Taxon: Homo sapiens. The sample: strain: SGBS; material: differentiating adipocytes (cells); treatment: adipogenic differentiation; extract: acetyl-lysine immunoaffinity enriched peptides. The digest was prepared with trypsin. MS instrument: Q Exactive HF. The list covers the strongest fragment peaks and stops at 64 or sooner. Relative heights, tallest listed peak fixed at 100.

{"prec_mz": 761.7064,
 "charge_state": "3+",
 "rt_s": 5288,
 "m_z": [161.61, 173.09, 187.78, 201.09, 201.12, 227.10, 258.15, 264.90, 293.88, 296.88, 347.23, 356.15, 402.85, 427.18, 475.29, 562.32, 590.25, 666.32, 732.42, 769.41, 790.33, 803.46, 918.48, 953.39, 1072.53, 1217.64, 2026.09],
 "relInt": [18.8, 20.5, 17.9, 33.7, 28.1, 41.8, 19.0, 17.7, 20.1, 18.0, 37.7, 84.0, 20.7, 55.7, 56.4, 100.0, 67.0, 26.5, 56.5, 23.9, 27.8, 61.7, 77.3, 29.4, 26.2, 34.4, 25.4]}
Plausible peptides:
  EAYPEEAYIADLDAK[Acetyl]SGASLK | 99%
PTMs: acetylation on K15
Formula: C101H155N23O37
Matched intensity: 74%
Bond coverage: 11 of 20
Taxon: Homo sapiens
Measured neutral mass: 2282.097 Da
Order not shown by the fragments: E1-A2, Y3-E5, E6-A7, A10-L12, G17-A18, S19-K21
Assigned peaks: 562.32 (y(6)), 356.15 (internal PEE), 918.48 (y(9)), 590.25 (b(5)), 803.46 (y(8)), 732.42 (y(7)), 475.29 (y(5)), 227.10 (internal PE), 347.23 (y(3)), 1217.64 (y(12)), 201.09 (b(2)), 953.39 (b(8)), 201.12 (y(4)-NH3^2), 790.33 (b(7)), 173.09 (a(2)), 258.15 (internal K[Acetyl]S)